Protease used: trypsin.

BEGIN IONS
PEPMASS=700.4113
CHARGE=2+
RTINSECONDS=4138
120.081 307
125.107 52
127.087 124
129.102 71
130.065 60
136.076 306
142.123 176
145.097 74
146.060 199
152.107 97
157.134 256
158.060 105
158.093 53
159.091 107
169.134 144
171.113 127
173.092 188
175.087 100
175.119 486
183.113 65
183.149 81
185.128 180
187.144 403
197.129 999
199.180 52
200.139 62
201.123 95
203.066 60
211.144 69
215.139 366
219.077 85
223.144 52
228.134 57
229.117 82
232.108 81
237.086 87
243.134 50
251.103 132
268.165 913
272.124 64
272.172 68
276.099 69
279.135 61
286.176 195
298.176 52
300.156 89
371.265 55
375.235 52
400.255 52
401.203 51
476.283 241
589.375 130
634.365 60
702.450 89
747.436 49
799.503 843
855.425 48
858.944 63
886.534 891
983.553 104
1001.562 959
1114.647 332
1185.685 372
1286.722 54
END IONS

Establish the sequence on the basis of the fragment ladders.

The precursor is at m/z 700.4113, its charge is 2+, and its neutral mass is 1398.808 Da.

For the y series, read from the C-terminus and start from water plus a proton (19.018):
y1 175.119: +156.101 = R
y3 375.235: +200.116 = a gap that fits L/I + S, or T + V (order open)
y4 476.283: +101.048 = T
y6 702.450: +226.167 = a gap consistent with L/I + L/I
y7 799.503: +97.053 = P
y8 886.534: +87.031 = S
y9 1001.562: +115.028 = D
y10 1114.647: +113.085 = L/I
y11 1185.685: +71.038 = A
y12 1286.722: +101.037 = T
Beyond the last y ion, up to the whole peptide (MH+): 113.09 = L/I

From the N-terminus, the b series, with one proton (1.007) as its origin:
b2 215.139: +214.132 = a gap that fits L/I + T (order open)
b3 286.176: +71.037 = A

These singly charged ions give only part of the sequence: LTALDSP[226.167 Da]T[200.116 Da]R. Any L could be I.

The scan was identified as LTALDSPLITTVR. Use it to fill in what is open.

226.167: LI, 226.168 by calculation
200.116: TV, 200.116 by calculation
Peptide mass: 1398.808 Da (calculated).

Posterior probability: 0.99
Peak identities: 197.129 (b2-H2O); 1001.562 (y9); 268.165 (b3-H2O); 886.534 (y8); 799.503 (y7); 175.119 (y1); 187.144 (a2); 1185.685 (y11); 215.139 (b2); 1114.647 (y10); 157.134 (internal-AL-CO); 476.283 (y4); 286.176 (b3); 173.092 (internal-TA); 185.128 (internal-AL); 983.553 (y9-H2O); 201.123 (internal-TV); 300.156 (internal-ALD); 702.450 (y6); 229.117 (internal-LD); 183.149 (internal-PL-CO); 145.097 (internal-TA-CO); 211.144 (internal-PL); 183.113 (internal-TV-H2O); 203.066 (internal-DS); 1286.722 (y12); 158.093 (y1-NH3); 298.176 (internal-SPL); 400.255 (y7²⁺); 375.235 (y3); 401.203 (internal-TALD)